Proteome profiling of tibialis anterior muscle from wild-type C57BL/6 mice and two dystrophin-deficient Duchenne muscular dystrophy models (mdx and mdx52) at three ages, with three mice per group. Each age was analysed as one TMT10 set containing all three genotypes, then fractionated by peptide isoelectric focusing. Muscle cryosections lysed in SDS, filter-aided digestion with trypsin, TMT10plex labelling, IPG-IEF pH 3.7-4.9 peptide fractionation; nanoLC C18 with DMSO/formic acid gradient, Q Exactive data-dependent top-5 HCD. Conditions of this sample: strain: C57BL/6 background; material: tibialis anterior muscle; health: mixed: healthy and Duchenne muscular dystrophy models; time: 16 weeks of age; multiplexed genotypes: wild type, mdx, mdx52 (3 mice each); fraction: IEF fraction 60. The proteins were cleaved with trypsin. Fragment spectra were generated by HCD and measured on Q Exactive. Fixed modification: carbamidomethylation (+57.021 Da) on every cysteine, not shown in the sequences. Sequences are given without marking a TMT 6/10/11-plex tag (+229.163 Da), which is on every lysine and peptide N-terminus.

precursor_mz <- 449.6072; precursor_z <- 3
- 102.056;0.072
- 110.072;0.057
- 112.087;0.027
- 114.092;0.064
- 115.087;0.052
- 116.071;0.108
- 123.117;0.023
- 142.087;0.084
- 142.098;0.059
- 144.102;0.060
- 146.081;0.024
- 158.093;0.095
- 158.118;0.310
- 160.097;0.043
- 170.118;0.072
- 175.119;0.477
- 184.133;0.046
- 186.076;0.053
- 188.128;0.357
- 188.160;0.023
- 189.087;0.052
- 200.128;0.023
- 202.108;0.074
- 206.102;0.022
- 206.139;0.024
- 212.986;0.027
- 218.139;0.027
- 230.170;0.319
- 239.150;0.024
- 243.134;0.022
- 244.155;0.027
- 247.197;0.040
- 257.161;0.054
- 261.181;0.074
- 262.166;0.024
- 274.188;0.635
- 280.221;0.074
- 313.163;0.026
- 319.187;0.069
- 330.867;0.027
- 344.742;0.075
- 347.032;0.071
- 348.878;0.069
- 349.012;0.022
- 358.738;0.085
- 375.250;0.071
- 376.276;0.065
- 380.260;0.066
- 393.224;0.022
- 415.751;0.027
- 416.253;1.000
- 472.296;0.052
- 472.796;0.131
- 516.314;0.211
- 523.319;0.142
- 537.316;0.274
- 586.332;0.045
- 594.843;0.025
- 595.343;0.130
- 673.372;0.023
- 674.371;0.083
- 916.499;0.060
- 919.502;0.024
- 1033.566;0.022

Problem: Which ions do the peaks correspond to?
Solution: 102.056 = Imm-E, 112.087 = Imm-R-NH3, 158.093 = y(1)-NH3+, 175.119 = y(1)+, 230.170 = whole tag, 243.134 = IE internal, 257.161 = y(2)-NH3+, 274.188 = y(2)+, 358.738 = b(2)++, 416.253 = b(3)++, 472.796 = b(4)++, 516.314 = y(4)+, 537.316 = b(5)++

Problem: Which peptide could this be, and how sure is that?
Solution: KEDIEVR [fairly confident, 95%]